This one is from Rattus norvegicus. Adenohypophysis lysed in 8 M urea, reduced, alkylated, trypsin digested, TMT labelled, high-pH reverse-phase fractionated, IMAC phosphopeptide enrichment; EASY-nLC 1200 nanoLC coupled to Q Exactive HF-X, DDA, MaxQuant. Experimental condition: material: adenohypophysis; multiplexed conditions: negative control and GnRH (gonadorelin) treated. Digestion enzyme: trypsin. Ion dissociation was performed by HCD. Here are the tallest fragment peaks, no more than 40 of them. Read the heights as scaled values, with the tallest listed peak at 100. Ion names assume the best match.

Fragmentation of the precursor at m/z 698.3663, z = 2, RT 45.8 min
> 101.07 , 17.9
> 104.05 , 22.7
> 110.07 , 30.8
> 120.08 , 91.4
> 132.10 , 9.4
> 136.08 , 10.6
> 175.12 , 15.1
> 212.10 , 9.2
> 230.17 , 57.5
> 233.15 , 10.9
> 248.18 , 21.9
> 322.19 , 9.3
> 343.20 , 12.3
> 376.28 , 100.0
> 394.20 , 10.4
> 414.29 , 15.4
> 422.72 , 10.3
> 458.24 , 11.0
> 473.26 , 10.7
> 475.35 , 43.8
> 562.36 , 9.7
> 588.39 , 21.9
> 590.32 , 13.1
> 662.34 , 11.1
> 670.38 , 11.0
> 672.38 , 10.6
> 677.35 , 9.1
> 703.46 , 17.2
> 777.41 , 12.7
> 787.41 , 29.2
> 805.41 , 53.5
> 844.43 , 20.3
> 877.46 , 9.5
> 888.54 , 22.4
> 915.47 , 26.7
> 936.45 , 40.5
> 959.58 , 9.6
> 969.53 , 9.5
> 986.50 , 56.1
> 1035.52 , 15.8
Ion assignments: 132.10: y1, 233.15: y2, 590.32: b4, 677.35: b5, 805.41: b6, 936.45: b7, 1035.52: b8, 343.20: y3-H2O, 787.41: b6-H2O, 777.41: a6, 101.07: imm(Q), 104.05: imm(M), 230.17: intact tag
Call: (+229.16)-GMTASQMVQTL (99%)
Modifications: a TMT 6/10/11-plex tag on the N-terminus
Elemental formula: C55[13C]4H103N14[15N]O19S2
Calculated monoisotopic mass: 1394.7101 Da
Precursor mass error: +5.7 ppm
Backbone bonds with an ion: 7 of 10
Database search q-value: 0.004
Protein match: Serpin B6 (Serpinb6a, A0ABK0LM84)
Position in protein: 111-121
Protein's organism: Rattus norvegicus
Specificity: one end was not made by the enzyme
Order not fixed by the main ion series: G1-A4